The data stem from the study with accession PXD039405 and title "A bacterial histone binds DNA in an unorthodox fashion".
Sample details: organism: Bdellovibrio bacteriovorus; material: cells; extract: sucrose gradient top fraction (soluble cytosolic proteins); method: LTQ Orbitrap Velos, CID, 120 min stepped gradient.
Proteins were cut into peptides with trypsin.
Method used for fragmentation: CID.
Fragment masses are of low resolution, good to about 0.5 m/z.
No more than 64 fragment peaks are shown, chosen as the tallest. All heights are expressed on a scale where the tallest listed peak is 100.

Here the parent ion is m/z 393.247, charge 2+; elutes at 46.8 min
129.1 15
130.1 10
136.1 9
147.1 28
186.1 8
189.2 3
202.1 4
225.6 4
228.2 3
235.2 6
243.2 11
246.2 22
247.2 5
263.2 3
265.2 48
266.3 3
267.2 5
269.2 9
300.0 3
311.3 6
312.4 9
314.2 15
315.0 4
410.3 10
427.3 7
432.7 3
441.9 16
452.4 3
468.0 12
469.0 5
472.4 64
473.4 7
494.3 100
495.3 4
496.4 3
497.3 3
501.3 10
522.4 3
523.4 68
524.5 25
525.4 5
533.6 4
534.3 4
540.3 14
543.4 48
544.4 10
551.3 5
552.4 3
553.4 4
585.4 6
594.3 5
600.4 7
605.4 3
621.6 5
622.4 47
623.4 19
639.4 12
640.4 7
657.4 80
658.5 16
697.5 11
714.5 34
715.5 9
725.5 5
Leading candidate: AGNALLVK
P(correct): 0.99
Calculated monoisotopic mass: 784.4807 Da
Bonds covered: 7 of 7
Source protein: Enolase (eno, Q6MPQ2)
Order not shown by the fragments: none
Ion assignments: y1 at 147.1 | y2 at 246.2 | y4 at 472.4 | y5 at 543.4 | y6 at 657.4 | y7 at 714.5 | b2 at 129.1 | b3 at 243.2 | b4 at 314.2 | b5 at 427.3 | b6 at 540.3 | b7 at 639.4 | y2-H2O at 228.2 | y7-NH3 at 697.5 | b5-NH3 at 410.3 | b6-H2O at 522.4 | b7-NH3 at 622.4 | y4 13C at 473.4 | y5 13C at 544.4 | b7-NH3 13C at 623.4 | y6 13C at 658.5 | y7 13C at 715.5